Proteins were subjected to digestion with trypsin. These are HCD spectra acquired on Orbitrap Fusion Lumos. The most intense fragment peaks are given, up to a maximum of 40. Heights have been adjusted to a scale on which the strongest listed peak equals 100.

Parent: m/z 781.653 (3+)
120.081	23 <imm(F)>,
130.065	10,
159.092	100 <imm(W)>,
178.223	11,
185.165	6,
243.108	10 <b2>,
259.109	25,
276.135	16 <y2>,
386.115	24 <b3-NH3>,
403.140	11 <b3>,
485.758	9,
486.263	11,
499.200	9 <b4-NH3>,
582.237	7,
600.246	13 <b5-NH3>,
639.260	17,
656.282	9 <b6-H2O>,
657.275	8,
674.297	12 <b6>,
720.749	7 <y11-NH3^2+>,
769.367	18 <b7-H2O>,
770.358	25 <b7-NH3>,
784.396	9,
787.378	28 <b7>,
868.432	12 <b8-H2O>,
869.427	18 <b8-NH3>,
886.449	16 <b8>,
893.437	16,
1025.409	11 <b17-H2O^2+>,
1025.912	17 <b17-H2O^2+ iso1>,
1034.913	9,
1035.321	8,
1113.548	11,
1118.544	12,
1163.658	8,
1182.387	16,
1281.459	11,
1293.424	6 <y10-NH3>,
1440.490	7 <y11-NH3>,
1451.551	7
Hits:
- QNC(cam)LTGLVFDTSC(cam)HC(cam)C(cam)NWA (prob. 90%)
Elemental formula: C96H143N29O32S4; Theoretical neutral mass: 2341.9337 Da; Intensity explained: 65%; Cleavages seen: 6 of 18; Residues the ladder does not order: Q1-N2, L4-G6, F9-N17, W18-A19